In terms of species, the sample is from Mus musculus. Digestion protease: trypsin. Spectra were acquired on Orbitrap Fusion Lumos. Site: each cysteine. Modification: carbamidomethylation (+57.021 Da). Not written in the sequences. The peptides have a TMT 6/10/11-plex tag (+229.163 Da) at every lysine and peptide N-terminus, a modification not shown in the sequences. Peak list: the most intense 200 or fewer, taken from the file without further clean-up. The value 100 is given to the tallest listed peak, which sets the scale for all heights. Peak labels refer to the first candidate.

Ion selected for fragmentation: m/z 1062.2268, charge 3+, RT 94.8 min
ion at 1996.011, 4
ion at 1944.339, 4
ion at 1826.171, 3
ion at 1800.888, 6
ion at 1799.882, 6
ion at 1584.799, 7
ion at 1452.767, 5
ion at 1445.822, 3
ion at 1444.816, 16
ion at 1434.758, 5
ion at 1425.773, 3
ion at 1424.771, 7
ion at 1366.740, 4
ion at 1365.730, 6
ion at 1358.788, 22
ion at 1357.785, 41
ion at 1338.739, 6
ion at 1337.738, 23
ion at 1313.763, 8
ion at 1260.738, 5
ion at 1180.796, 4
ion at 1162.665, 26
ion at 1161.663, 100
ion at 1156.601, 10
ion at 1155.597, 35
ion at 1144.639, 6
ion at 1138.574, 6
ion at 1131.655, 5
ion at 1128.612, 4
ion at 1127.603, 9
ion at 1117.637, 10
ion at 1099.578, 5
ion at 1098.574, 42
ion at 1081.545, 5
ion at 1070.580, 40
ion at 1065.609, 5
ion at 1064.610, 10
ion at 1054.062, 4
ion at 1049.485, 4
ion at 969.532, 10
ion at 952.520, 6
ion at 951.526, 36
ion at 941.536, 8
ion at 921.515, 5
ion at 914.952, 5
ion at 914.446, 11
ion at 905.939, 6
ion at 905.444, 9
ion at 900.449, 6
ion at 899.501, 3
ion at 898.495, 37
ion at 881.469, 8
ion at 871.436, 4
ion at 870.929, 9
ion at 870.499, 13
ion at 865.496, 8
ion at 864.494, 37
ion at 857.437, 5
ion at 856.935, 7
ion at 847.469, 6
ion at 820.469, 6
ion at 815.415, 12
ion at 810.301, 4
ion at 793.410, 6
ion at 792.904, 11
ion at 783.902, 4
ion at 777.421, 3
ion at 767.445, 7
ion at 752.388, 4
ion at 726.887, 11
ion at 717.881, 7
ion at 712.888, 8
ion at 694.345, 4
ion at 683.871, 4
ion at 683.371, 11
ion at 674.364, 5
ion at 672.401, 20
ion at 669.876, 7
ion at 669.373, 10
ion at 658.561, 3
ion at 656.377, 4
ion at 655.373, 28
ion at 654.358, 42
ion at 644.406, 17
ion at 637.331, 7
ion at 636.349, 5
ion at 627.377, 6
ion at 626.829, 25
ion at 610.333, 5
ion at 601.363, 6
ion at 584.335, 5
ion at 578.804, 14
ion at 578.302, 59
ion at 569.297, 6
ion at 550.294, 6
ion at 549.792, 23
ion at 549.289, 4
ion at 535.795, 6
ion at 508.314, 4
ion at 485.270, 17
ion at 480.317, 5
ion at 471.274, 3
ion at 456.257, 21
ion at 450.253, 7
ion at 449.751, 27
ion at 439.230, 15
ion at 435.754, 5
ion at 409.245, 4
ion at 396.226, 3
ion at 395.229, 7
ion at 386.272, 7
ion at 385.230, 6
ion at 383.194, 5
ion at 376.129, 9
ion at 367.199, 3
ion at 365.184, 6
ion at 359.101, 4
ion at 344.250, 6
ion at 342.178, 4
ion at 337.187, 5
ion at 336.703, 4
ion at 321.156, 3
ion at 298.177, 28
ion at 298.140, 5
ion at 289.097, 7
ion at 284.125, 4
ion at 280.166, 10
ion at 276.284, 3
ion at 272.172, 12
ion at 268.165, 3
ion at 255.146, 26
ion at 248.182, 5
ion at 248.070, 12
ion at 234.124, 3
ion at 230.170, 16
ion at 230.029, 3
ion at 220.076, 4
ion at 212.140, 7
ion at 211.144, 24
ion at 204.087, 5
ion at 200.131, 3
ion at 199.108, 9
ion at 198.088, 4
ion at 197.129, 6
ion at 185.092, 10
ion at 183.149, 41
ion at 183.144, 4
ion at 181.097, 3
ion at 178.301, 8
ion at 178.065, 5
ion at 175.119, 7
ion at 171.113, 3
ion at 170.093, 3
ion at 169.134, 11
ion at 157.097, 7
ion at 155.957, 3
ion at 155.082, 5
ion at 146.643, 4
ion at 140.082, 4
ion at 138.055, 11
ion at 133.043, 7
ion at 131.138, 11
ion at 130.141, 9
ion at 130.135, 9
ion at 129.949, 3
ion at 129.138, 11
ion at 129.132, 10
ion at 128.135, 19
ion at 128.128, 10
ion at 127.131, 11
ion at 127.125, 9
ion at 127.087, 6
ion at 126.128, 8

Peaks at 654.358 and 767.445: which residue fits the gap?
Between the peaks lies a gap of 113.087, matching leucine or isoleucine (L/I), for which the residue mass is 113.084.

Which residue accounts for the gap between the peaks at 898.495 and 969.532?
Peak-to-peak difference 71.037; matches alanine (A), residue mass 71.037.

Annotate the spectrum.
y1+ (175.12), y2+ (272.17), y4+ (456.26), y6+ (654.36), y7+ (767.45), y8+ (864.49), y9+ (951.53), y10+ (1064.61), y11+ (1161.66), y12+ (1260.74), y13+ (1357.79), y14+ (1444.82), b1+ (386.27), b4+ (601.36), b5+ (672.40), b5++ (336.70), b6++ (385.23), b7+ (898.50), b7++ (449.75), b8+ (969.53), b8++ (485.27), b9+ (1098.57), b9++ (549.79), b10+ (1155.60), b10++ (578.30), b11++ (626.83), b12+ (1365.73), b12++ (683.37), b13+ (1452.77), b13++ (726.89), b15++ (870.93), b16++ (914.45), y2-NH3+ (255.15), y3-NH3+ (342.18), y4-NH3+ (439.23), y6-H2O+ (636.35), y6-NH3+ (637.33), y8-NH3+ (847.47), y11-NH3+ (1144.64), b4-NH3+ (584.34), b5-NH3+ (655.37), b7-NH3+ (881.47), b9-NH3+ (1081.55), b10-NH3+ (1138.57), b10-H2O++ (569.30), b12-H2O++ (674.36), b13-H2O+ (1434.76), b13-H2O++ (717.88), b16-H2O++ (905.44), a5+ (644.41), a7+ (870.50), a8+ (941.54), a9+ (1070.58), a10+ (1127.60), a12+ (1337.74), a13+ (1424.77), GP-CO internal (127.09), GP internal (155.08), SP-CO internal (157.10), PV-CO internal (169.13), PT-CO internal (171.11), PT-H2O internal (181.10), PL-CO internal (183.15), SP internal (185.09), PV internal (197.13), PT internal (199.11), PL internal (211.14), SC-CO internal (220.08), SC internal (248.07), GPL internal (268.17), PLS-H2O internal (280.17), EGP internal (284.13), CQ internal (289.10), APE internal (298.14), PLS internal (298.18), SCQ internal (376.13), PTPS internal (383.19), PISP internal (395.23), PLPT internal (409.25), PISPL internal (508.31), imm. C(cam) (133.04), intact tag (230.17), reporter (126.13), reporter (127.13), reporter (127.13), reporter (128.13), reporter (128.14), reporter (129.13), reporter (129.14), reporter (130.14), reporter (130.14), reporter (131.14), b7++ M+1 (450.25), b9++ M+1 (550.29), b10++ M+1 (578.80), b5-NH3+ M+1 (656.38), b12++ M+1 (683.87), y8+ M+1 (865.50), b15++ M+1 (871.44), b7+ M+1 (899.50), b16-H2O++ M+1 (905.94), b16++ M+1 (914.95), y10+ M+1 (1065.61), b9+ M+1 (1099.58), a10+ M+1 (1128.61), b10+ M+1 (1156.60), y11+ M+1 (1162.67), a12+ M+1 (1338.74), y13+ M+1 (1358.79), b12+ M+1 (1366.74), a13+ M+1 (1425.77), y14+ M+1 (1445.82)

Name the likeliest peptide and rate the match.
RASGAPEAEGPLSCQSPVPISPLPTPSPR - 0.99